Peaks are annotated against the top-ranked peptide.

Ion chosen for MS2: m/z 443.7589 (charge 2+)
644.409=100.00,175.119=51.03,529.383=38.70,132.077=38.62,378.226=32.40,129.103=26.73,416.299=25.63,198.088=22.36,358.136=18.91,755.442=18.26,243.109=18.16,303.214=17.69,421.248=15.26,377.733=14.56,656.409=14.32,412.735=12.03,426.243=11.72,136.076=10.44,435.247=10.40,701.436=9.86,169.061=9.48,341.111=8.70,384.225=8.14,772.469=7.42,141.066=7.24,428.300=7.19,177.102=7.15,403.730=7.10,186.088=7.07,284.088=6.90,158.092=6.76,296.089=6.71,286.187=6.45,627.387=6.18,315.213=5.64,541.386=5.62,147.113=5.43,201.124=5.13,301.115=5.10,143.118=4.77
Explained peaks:
mz,ion
158.09,y1-NH3
175.12,y1
243.11,b2
286.19,y2-NH3
303.21,y2
341.11,b3-NH3
358.14,b3
377.73,y6-H2O++
378.23,y6-NH3++
416.30,y3
435.25,precursor-NH3++
529.38,y4
627.39,y5-NH3
644.41,y5
755.44,y6-NH3
772.47,y6
Assignment: (cam)-GQDLLKR (confidence 0.85)
Elemental formula: C37H67N13O12
Monoisotopic mass: 885.5032 Da
Precursor mass error: +0.0 ppm
Matched intensity: 59%
Bond coverage: 6 of 6
From protein: Protein 4.1 (EPB41, P11171)
Position in protein: 232-238
Precursor neutral mass: 885.503 Da
Order not fixed by the main ion series: none

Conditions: The analysed material came from Homo sapiens. The study quantifies dehydroalanine and dehydrobutyrine modifications on human lens proteins as a function of donor age and age-related nuclear cataract. Lenses from donors of different age groups, with or without cataract, were dissected into regions and fractionated by solubility before label-free proteomics. The sample: material: lens fiber cells; extract: urea-insoluble fraction. Digest: trypsin. How were the spectra acquired? On Q Exactive, using HCD.